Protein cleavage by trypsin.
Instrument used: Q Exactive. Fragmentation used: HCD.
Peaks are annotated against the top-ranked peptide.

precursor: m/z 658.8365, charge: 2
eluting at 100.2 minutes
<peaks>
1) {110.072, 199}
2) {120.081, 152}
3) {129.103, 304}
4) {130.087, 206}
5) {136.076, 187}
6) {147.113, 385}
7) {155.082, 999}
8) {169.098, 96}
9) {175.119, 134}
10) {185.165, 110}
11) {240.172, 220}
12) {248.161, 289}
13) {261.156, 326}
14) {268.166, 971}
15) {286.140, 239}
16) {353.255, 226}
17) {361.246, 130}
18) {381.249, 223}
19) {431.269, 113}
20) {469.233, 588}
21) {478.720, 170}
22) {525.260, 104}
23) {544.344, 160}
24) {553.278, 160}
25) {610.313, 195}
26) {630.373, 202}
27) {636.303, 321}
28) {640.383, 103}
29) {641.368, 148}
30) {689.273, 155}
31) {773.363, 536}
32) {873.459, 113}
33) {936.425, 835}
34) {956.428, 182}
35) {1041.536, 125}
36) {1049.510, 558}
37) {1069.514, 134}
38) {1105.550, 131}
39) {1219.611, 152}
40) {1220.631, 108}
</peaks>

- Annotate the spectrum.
  147.11: y1
248.16: y2
361.25: y3
636.30: y5
773.36: y6
936.43: y7
1049.51: y8
525.26: y8^2
1219.61: y10
610.31: y10^2
155.08: b2
268.17: b3
381.25: b4
956.43: b8
478.72: b8^2
1069.51: b9
129.10: y1-18
130.09: y1-17
240.17: a3
353.26: a4
110.07: immonium H
136.08: immonium Y

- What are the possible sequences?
  PGIIYHC[+57.0215]DLTK
Posterior probability: 99%

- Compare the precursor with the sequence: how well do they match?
  The theoretical value, m/z 658.8370, yields a relative error of -0.8 ppm.

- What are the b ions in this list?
  b2, b3, b4, b8 and b9.

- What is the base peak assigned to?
  The annotation at m/z 155.082 is b2, which stands for the first 2 residues (PG), charge 1+.